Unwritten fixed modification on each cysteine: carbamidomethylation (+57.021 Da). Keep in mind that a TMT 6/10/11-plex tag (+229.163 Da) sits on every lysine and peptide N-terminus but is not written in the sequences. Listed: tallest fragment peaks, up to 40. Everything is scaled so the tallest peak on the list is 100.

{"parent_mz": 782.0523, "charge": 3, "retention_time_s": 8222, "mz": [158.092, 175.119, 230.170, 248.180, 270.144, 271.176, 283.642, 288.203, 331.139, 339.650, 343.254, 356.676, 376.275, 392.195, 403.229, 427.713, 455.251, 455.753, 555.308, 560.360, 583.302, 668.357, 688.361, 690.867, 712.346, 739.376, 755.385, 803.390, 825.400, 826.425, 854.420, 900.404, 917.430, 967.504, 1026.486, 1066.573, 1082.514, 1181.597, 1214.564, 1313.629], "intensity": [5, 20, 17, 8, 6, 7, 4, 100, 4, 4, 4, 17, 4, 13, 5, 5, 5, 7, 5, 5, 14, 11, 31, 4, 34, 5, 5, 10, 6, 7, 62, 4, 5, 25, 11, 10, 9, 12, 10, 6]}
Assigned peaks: 175.119: y1+ | 288.203: y2+ | 403.229: y3+ | 688.361: y6+ | 803.390: y7+ | 917.430: y8+ | 583.302: b3+ | 712.346: b4+ | 854.420: b6+ | 967.504: b7+ | 1066.573: b8+ | 1181.597: b9+ | 158.092: y1-NH3+ | 271.176: y2-NH3+ | 900.404: y8-NH3+ | 1214.564: y11-CH4SO+ | 1313.629: y12-CH4SO+ | 555.308: a3+ | 826.425: a6+ | 230.170: intact tag
ID: D[Dehydrated]QQEAALVDM[Oxidation]VNDGVEDLR (confidence 85%)
Modifications: dehydration on D1 and oxidation on M10; Monoisotopic mass: 2343.1215 Da; Error: +5.8 ppm; Explained intensity: 74%; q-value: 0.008; Species: Homo sapiens

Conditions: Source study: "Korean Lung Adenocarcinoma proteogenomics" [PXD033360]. Sample: Homo sapiens. Proteolytic enzyme: trypsin. The instrument in this experiment was Q Exactive; ions were fragmented by HCD.